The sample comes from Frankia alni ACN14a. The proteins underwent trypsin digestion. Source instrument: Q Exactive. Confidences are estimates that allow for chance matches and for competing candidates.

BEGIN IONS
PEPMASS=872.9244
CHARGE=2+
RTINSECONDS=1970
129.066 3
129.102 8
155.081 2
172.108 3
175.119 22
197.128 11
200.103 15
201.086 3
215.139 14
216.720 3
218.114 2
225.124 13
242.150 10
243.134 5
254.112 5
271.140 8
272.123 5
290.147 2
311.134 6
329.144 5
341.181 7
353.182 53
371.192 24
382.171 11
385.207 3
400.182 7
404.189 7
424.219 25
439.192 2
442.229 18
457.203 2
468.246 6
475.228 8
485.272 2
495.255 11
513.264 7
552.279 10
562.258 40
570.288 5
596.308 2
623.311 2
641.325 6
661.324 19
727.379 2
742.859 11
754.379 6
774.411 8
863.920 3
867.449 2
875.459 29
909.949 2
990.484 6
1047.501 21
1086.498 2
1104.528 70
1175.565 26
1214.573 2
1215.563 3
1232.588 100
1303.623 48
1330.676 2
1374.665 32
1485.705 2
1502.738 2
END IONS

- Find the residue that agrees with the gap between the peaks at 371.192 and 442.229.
  Measured gap 71.037 versus residue mass 71.037: a match to alanine (A).

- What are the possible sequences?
  EIQAAGAGGDTLVSANDR - 0.99

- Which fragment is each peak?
  m/z 129.066: internal AG
m/z 172.108: internal QA-CO
m/z 175.119: y1
m/z 200.103: internal QA
m/z 215.139: a2
m/z 225.124: b2-H2O
m/z 242.150: internal IQ
m/z 243.134: b2
m/z 271.140: internal QAA
m/z 290.147: y2
m/z 353.182: b3-H2O
m/z 371.192: b3
m/z 404.189: y3
m/z 424.219: b4-H2O
m/z 442.229: b4
m/z 475.228: y4
m/z 485.272: a5
m/z 495.255: b5-H2O
m/z 513.264: b5
m/z 552.279: b6-H2O
m/z 562.258: y5
m/z 570.288: b6
m/z 623.311: b7-H2O
m/z 641.325: b7
m/z 661.324: y6
m/z 742.859: y16-H2O^2
m/z 774.411: y7
m/z 863.920: precursor-H2O^2
m/z 875.459: y8
m/z 990.484: y9
m/z 1047.501: y10
m/z 1104.528: y11
m/z 1175.565: y12
m/z 1214.573: y13-H2O
m/z 1215.563: y13-NH3
m/z 1232.588: y13
m/z 1303.623: y14
m/z 1374.665: y15
m/z 1485.705: y16-NH3

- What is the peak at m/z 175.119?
  That peak, m/z 175.119, is y1: the last residue (R), charge 1+.

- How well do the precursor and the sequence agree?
  Calculation gives m/z 872.9267, hence an error of -2.6 ppm.

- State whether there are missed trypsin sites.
  No missed cleavages.

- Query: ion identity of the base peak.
  The ion y13 accounts for m/z 1232.588: the last 13 residues (GAGGDTLVSANDR), charge 1+.